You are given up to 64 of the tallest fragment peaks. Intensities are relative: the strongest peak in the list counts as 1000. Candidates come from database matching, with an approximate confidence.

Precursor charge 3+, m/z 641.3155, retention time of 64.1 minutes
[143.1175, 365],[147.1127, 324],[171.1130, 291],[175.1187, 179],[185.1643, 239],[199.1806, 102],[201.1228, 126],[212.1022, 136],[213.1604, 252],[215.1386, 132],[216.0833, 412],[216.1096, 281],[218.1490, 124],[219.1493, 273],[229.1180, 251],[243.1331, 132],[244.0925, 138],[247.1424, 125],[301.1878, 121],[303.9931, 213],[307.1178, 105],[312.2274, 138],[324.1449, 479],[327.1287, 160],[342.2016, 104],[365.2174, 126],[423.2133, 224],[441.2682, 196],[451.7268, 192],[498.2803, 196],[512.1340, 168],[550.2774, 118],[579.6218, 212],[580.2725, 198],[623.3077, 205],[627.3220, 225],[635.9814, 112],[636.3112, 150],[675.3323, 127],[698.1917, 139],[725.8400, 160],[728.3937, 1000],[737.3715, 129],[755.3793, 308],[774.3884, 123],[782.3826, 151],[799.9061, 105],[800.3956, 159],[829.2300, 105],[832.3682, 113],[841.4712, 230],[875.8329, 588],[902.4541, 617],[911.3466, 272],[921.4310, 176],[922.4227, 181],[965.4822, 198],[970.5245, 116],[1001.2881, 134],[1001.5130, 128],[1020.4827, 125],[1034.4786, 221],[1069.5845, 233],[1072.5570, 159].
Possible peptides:
- WHVDGPASAVFQEHVSR (0.99)
Share of listed intensity explained: 25%; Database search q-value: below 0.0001; Organism: Bos taurus; Measured neutral mass: 1920.925 Da; Stretches of unproven order: W1-H2, D4-S8, H14-S16
Labelled peaks:
y(1)+ +R	175.1187
y(4)+ +HVS	498.2803
y(5)+ +E	627.3220
y(6)+ +Q	755.3793
y(7)+ +F	902.4541
y(7)++	451.7268
y(8)+ +V	1001.5130
y(9)+ +A	1072.5570
y(15)++	799.9061
b(2)+ +WH	324.1449
b(3)+ +V	423.2133
b(9)+	921.4310
b(10)+ +V	1020.4827
y(6)-H2O+	737.3715
b(8)-H2O+	832.3682
Likely co-fragmented peptide: IVVELPPSVNSK (2+, m/z 641.37): y(1)+ 147.1127, b(2)+ 213.1604, b(3)+ 312.2274, b(4)+ 441.2682, y(7)+ 728.3937, y(9)+ 970.5245, y(10)+ 1069.5845

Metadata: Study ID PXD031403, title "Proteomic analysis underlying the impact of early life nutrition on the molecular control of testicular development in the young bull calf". The sample was sourced from Bos taurus. Digestion of the proteins employed trypsin. For these measurements the instrument was Q Exactive and fragmentation was done by HCD.